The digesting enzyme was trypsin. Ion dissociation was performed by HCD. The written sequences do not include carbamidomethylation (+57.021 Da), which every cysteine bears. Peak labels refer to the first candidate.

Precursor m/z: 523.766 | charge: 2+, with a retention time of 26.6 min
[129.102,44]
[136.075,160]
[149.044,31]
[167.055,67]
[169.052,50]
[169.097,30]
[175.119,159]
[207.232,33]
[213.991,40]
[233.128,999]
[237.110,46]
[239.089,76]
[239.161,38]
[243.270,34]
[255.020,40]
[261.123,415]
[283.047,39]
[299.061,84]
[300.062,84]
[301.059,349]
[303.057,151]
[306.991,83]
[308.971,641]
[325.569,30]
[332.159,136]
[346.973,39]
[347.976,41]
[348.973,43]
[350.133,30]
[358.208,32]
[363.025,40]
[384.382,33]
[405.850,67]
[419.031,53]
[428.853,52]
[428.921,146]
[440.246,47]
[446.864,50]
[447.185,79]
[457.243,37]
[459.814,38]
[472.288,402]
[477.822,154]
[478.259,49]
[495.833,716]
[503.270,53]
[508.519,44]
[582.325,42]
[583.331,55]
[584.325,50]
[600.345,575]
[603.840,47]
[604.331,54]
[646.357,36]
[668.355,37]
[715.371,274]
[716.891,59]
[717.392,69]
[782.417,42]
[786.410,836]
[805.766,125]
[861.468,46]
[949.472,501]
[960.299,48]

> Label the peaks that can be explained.
y1+ +R = 175.119, y4+ +PTV = 472.288, y5+ +Q = 600.345, y6+ +N(+0.98) = 715.371, y7+ +A = 786.410, y8+ +Y = 949.472, b2+ +PY = 261.123, b3+ +A = 332.159, b4+ +N(+0.98) = 447.185, y3-NH3+ = 358.208, a2+ = 233.128, int(YAN(+0.98)) = 350.133, Imm-Y = 136.075

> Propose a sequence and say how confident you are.
PYAN(+0.98)QPTVR - 0.99

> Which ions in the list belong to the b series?
b2, b3 and b4.

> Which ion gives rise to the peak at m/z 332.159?
That peak, m/z 332.159, is b3+: the first 3 residues (PYA), charge 1+.

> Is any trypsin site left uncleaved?
No.

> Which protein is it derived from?
DNA-directed RNA polymerase II subunit RPB3 (POLR2C, P19387), residues 2 to 10.